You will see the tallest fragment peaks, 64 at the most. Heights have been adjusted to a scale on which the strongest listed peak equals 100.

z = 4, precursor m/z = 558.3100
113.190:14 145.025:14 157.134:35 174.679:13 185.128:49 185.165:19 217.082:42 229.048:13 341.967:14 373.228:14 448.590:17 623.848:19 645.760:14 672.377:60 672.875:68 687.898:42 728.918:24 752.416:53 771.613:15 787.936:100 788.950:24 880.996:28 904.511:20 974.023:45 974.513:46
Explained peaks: 687.898: y11(2+), 752.416: y12(2+) +E, 787.936: y13(2+) +A, 880.996: y15(2+) +SV, 974.023: y17(2+) +GE, 185.128: b2 +LA, 157.134: a2, 217.082: int(ES)
Candidate: LAVGESVAEALRPIQTEYKR
Reliability: fairly confident, 90%
Mods: none | Elemental formula: C98H164N28O31 | Precursor mass error: -0.4 ppm | Explained intensity: 49% | Cleavages seen: 6 of 19 | Protein match: Tryptophan--tRNA ligase (trpS, A0A4V1GMD9) | Position in protein: 276-295 | Order not shown by the fragments: L1-A2, G4-E5, S6-V7, A10-R20

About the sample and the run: organism=Eubacterium maltosivorans. Eubacterium maltosivorans, a human gut bacterium, was grown on different quaternary amines (carnitine, choline, betaine) and a further condition to identify proteins such as trimethylamine methyltransferases and bacterial microcompartment proteins involved in their degradation. Each condition was done in two biological replicates and analysed by shotgun proteomics. Conditions of this sample: material: cells; medium: basal medium with 2.5 g/L peptone and 2.5 g/L yeast extract; time: late exponential phase. Enzymatic digestion was performed using trypsin. MS2 spectra: HCD, acquired on Orbitrap Exploris 480.